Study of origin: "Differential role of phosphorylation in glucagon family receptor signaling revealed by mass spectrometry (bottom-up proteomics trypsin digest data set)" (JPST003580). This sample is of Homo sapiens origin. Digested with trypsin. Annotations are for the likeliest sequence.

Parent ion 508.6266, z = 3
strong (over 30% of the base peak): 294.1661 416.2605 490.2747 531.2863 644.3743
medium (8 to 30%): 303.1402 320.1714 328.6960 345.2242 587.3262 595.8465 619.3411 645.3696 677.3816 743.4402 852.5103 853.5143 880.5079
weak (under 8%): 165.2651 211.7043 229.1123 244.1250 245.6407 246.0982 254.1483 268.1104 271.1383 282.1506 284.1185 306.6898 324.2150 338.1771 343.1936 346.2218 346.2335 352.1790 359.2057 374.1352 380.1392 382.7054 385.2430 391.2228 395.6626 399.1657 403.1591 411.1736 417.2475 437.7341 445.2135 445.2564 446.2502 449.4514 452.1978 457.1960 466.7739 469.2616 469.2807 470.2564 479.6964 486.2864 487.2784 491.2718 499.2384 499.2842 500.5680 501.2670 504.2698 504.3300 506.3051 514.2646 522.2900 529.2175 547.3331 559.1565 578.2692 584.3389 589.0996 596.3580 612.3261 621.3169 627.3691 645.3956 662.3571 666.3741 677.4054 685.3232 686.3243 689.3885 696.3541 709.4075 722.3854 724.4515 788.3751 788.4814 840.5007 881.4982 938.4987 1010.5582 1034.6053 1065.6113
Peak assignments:
| m/z | ion |
|---|---|
| 345.2242 | y3 +LGR |
| 416.2605 | y4 +A |
| 531.2863 | y5 +D |
| 644.3743 | y6 +L |
| 743.4402 | y7 +V |
| 840.5007 | y8 +P |
| 469.2807 | y9++ +P |
| 1034.6053 | y10 +P |
| 595.8465 | y11++ +R |
| 677.3816 | y12++ +Y |
| 490.2747 | b3 +(cam)-LYR |
| 245.6407 | b3++ |
| 587.3262 | b4 +P |
| 294.1661 | b4++ |
| 391.2228 | b6++ +PP |
| 880.5079 | b7 +V |
| 514.2646 | y5-NH3 |
| 666.3741 | b5-H2O |
| 382.7054 | b6-NH3++ |
| 852.5103 | a7 |
| 320.1714 | int YR |
| 522.2900 | int PPVLD |
| 619.3411 | int PPPVLD |
| 853.5143 | a7 M+1 |
Sequences that fit:
* (cam)-LYRPPPVLDALGR - 90%
Mods: carbamidomethylation on the N-terminus
Chemical formula: C70H114N20O18
Calculated monoisotopic mass: 1522.8620 Da
Intensity explained: 63%
Bond coverage: 10 of 12
Measured neutral mass: 1522.858 Da